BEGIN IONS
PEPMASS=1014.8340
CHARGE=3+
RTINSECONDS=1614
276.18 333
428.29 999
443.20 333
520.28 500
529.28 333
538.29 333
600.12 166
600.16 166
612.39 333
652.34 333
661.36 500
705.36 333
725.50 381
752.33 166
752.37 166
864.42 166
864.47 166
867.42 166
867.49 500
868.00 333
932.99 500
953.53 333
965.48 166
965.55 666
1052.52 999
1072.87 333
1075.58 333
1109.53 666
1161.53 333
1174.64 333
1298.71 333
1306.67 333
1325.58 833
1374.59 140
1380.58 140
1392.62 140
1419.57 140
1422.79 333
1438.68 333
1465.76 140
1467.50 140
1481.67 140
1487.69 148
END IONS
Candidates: {"RTLSSVTQTTVEVDSLSEGEDFSANITR": "90%"}
Precursor mass error: +0.4 ppm | Order not shown by the fragments: R1-T10, V13-S15, S17-E18, E20-F22, S23-R28
Fragment annotation: 1052.52 is y9+, 1325.58 is y12+, 1109.53 is y10+, 661.36 is y6+, 529.28 is b10-H2O++, 538.29 is b10++, 652.34 is b12++, 1075.58 is b10+, 1174.64 is b11+, 1438.68 is y13+

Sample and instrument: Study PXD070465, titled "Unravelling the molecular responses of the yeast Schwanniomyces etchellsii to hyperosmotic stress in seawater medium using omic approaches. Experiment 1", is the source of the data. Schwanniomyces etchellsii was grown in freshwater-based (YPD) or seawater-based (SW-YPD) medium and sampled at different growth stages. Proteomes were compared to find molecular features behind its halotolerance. Recorded for this sample: organism: Schwanniomyces etchellsii; strain: CECT 11406; material: yeast cells. Cleaved with trypsin. Spectra were acquired on TripleTOF 6600+.